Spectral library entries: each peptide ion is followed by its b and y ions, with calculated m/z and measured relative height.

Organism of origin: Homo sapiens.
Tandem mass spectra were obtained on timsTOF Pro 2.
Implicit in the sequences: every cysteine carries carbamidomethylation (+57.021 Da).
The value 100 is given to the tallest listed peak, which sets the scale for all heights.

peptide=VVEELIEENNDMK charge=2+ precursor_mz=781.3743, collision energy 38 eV
621.266(100.0) (y5+)
750.309(86.4) (y6+)
683.397(70.8) (b6+)
507.223(55.3) (y4+)
992.435(50.5) (y8+)
328.187(48.5) (b3+)
879.351(48.5) (y7+)
570.313(47.6) (b5+)
941.483(46.6) (b8+)
1363.605(28.1) (y11+)
457.229(11.7) (b4+)

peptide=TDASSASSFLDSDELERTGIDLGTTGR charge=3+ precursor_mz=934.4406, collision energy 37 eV
288.119(100.0) (b3+)
860.429(65.0) (y16++)
917.943(58.1) (y17++)
604.341(57.5) (y6+)
1091.535(55.0) (y20++)
974.485(53.1) (y18++)
375.151(50.6) (b4+)
1135.051(49.4) (y21++)
967.437(46.9) (b10+)
495.764(44.4) (y10++)
620.252(41.9) (b7+)
1257.601(40.6) (y24++)
1293.120(38.7) (y25++)
1170.569(37.5) (y22++)
533.220(36.9) (b6+)
1099.490(36.9) (b21++)
1214.085(34.4) (y23++)
462.183(33.1) (b5+)
1082.464(33.1) (b11+)
854.353(27.5) (b9+)
491.257(18.1) (y5+)
719.368(13.7) (y7+)
889.474(13.7) (y9+)
1048.019(13.7) (y19++)
707.286(7.5) (b8+)

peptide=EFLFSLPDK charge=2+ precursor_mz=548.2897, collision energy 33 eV
277.118(100.0) (b2+)
966.529(65.2) (y8+)
706.377(63.5) (y6+)
359.193(55.7) (y3+)
472.277(54.8) (y4+)

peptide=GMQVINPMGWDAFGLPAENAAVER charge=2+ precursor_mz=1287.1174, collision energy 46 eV
529.280(100.0) (b5+)
659.347(56.3) (y6+)
956.480(55.6) (y9+)
317.128(53.2) (b3+)
859.427(46.0) (y8+)
474.267(44.4) (y4+)
643.323(44.4) (b6+)
545.304(41.3) (y5+)
416.196(40.5) (b4+)
1229.544(39.7) (b11+)
1447.650(37.3) (b13+)
788.390(34.1) (y7+)
1069.564(30.2) (y10+)
1114.517(30.2) (b10+)
1126.585(28.6) (y11+)
1344.691(28.6) (y13+)
304.162(23.0) (y2+)
871.416(21.4) (b8+)
928.438(17.5) (b9+)

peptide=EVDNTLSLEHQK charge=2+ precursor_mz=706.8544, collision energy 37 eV
654.357(100.0) (y5+)
854.473(94.8) (y7+)
741.389(68.8) (y6+)
541.273(53.1) (y4+)
955.521(53.1) (y8+)
412.230(47.9) (y3+)
1069.564(47.9) (y9+)
1184.591(45.8) (y10+)
559.236(42.7) (b5+)
1266.596(38.5) (b11+)
1138.537(28.1) (b10+)